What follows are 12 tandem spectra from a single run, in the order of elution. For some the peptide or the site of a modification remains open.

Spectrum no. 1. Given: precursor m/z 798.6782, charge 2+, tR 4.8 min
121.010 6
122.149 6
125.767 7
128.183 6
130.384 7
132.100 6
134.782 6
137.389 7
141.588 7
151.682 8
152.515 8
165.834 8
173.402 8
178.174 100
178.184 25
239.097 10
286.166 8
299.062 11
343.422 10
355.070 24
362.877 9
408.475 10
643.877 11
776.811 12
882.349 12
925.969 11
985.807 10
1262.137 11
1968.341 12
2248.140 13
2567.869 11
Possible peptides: no confident match
Precursor neutral mass: 1595.342 Da

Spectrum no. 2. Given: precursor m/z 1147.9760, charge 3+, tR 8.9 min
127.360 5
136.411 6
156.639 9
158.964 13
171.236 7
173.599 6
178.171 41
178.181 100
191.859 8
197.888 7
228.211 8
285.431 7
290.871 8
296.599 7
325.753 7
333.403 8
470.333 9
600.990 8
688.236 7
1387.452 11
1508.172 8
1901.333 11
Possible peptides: unidentified
Precursor neutral mass: 3440.906 Da

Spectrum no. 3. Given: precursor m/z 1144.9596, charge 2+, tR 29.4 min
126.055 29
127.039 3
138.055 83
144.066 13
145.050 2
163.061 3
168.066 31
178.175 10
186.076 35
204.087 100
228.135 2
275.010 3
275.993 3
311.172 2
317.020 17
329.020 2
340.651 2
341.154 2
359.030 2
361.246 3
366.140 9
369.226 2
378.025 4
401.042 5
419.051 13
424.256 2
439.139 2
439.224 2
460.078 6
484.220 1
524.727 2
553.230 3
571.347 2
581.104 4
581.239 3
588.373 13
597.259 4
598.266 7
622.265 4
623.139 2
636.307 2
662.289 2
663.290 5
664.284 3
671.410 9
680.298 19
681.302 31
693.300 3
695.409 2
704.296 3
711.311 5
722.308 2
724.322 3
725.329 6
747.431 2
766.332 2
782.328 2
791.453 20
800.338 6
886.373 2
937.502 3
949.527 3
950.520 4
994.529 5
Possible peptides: unidentified
Precursor neutral mass: 2287.905 Da

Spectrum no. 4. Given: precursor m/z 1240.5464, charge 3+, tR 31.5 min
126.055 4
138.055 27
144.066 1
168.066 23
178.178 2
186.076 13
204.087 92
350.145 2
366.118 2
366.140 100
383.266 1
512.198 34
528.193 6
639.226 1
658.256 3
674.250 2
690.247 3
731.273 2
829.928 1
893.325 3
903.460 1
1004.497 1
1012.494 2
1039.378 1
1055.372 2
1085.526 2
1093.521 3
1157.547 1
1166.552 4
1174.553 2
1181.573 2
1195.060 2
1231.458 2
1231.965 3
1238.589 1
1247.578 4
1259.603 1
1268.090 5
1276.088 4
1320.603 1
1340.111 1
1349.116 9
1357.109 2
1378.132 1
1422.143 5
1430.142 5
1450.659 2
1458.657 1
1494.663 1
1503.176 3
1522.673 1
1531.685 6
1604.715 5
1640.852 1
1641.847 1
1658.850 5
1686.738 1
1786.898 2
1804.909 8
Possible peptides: no peptide assigned
Precursor neutral mass: 3718.617 Da

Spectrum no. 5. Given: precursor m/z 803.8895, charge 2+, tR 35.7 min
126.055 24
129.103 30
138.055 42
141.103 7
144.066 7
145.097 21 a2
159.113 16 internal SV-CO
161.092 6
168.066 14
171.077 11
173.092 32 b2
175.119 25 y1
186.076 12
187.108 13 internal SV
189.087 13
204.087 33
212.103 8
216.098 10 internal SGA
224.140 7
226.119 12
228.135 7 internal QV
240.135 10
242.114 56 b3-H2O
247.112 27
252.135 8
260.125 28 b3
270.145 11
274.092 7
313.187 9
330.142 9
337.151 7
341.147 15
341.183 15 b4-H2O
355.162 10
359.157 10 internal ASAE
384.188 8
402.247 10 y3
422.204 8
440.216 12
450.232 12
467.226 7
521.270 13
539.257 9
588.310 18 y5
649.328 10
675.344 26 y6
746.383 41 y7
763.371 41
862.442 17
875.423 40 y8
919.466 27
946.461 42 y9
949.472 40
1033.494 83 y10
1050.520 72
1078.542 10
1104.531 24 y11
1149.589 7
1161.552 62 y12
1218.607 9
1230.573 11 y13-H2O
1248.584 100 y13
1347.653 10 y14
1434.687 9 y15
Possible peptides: {"TASVSGASAEASGEQVR": "secure"}
Precursor neutral mass: 1605.764 Da
Residues the ladder does not order: T1-A2, G13-E14, Q15-V16

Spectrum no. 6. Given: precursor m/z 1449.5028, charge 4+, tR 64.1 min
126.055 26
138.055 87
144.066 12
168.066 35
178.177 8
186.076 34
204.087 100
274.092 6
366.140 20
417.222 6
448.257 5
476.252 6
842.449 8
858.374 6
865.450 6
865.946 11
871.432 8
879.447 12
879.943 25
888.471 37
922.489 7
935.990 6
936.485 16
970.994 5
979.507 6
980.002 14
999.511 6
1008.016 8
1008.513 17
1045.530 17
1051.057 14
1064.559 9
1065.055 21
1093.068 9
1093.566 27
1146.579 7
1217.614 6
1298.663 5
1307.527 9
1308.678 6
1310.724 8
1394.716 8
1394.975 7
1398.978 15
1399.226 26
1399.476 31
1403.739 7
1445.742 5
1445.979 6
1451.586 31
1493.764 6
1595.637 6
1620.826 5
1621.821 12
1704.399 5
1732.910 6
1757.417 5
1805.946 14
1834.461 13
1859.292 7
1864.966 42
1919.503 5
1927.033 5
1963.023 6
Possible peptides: no peptide assigned
Precursor neutral mass: 5793.982 Da

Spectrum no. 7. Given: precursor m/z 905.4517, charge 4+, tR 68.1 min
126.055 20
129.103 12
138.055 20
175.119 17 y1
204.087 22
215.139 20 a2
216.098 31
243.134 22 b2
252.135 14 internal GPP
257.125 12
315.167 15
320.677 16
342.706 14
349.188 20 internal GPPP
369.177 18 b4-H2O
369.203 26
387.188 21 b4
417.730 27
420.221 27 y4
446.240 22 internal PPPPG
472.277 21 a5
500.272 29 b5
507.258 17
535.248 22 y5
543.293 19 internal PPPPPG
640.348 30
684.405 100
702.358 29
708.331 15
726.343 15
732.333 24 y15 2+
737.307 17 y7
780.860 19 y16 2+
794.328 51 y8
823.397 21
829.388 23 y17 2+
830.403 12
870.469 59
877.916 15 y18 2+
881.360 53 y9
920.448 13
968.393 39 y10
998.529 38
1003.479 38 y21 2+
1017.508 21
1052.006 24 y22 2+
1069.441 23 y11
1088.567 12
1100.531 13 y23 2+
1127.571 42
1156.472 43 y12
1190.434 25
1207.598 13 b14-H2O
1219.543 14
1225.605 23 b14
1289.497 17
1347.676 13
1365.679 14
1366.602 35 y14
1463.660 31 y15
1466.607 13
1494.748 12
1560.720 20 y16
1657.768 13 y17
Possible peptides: {"ELSGLPSGPSVGSGPPPPPPGPPPPPISTSSGSDDSASR": "secure"}
Precursor neutral mass: 3617.778 Da
Residues the ladder does not order: E1-L2, S3-G4, P6-G14, P19-G21, P26-I27, S33-D34, S36-S38
Apparently also in the isolation window: GKDEEEEEEDVSTLEQGEPGLELR, charge 3, m/z 906.42; its peaks: y6 684.405, y8 870.469, y9 998.529, y10 1127.571, b10 1190.434, b11 1289.497

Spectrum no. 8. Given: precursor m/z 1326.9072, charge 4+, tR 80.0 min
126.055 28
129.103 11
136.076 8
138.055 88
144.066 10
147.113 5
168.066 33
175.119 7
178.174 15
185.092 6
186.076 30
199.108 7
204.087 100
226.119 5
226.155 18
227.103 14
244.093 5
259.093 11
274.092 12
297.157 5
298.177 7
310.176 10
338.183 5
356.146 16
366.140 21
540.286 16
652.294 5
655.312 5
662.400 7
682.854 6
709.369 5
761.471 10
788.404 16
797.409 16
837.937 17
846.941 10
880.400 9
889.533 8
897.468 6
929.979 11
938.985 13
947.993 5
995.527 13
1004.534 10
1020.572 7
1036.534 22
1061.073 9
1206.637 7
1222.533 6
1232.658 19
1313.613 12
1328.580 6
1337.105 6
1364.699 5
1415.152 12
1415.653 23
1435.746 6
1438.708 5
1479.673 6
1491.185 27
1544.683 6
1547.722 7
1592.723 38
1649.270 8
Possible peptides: no peptide assigned
Precursor neutral mass: 5303.600 Da

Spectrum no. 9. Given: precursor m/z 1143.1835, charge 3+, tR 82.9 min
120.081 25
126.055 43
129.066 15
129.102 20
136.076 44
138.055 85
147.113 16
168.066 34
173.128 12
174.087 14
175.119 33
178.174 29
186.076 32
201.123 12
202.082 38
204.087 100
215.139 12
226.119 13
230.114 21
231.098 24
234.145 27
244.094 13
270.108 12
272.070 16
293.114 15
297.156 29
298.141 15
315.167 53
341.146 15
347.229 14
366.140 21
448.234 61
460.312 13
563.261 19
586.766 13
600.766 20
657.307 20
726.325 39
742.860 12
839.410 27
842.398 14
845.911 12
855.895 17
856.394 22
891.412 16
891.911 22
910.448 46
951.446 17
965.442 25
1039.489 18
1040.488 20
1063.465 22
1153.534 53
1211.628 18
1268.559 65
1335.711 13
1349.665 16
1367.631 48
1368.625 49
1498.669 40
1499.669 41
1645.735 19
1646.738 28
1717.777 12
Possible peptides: unidentified
Precursor neutral mass: 3426.529 Da

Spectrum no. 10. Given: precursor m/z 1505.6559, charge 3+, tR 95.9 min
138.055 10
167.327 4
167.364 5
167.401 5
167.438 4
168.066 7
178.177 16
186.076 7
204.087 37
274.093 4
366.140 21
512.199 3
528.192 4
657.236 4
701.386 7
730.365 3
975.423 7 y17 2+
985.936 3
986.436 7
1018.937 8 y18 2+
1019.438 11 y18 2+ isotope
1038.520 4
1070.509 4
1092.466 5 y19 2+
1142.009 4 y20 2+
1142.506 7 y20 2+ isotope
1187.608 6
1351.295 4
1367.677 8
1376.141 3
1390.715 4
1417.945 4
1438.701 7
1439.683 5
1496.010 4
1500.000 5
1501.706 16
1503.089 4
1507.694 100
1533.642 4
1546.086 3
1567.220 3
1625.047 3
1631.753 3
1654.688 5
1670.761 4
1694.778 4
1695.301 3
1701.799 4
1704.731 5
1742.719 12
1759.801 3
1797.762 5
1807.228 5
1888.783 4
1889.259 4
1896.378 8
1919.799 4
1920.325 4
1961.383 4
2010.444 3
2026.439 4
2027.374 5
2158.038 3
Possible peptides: {"TYAQSQGWWTGDDEFNFAQVFSPADDRLDC[Carbamidomethyl]C[Carbamidomethyl]AGQDSLEK": "uncertain"}
Precursor neutral mass: 4513.946 Da

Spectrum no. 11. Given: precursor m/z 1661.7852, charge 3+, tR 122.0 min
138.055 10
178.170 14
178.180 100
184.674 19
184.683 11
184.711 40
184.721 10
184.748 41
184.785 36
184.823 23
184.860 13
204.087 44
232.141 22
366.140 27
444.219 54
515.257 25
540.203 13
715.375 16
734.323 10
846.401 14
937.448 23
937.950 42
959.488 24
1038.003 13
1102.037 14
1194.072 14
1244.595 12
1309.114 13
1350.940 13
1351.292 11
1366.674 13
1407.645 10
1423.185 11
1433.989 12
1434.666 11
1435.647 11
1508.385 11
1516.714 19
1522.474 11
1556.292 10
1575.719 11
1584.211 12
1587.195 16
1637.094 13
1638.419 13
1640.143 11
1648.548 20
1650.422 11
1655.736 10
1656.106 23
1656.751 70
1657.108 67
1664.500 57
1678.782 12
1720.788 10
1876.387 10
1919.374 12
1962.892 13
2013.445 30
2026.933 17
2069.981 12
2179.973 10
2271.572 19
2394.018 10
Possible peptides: none found
Precursor neutral mass: 4982.334 Da

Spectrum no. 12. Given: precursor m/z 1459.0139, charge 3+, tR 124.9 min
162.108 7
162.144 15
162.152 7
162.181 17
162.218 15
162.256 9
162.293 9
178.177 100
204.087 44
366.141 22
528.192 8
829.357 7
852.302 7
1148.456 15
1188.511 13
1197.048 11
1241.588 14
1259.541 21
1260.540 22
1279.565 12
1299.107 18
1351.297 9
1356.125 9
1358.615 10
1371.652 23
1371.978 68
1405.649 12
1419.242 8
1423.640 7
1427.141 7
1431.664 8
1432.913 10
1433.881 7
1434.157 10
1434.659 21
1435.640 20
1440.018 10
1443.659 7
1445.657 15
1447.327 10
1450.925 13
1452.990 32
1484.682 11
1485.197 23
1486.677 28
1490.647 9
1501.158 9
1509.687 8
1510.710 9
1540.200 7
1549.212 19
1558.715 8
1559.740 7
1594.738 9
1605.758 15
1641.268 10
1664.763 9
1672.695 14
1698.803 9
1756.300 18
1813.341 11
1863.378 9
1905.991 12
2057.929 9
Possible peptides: unidentified
Precursor neutral mass: 4374.020 Da

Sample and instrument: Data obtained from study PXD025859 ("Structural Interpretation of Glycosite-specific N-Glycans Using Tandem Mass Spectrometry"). Sample details: organism: Mus musculus; material: brain; treatment: untreated; extract: MAX glycopeptide enrichment. The digesting enzyme was trypsin. Mass spectrometer Orbitrap Fusion Lumos, fragmentation HCD.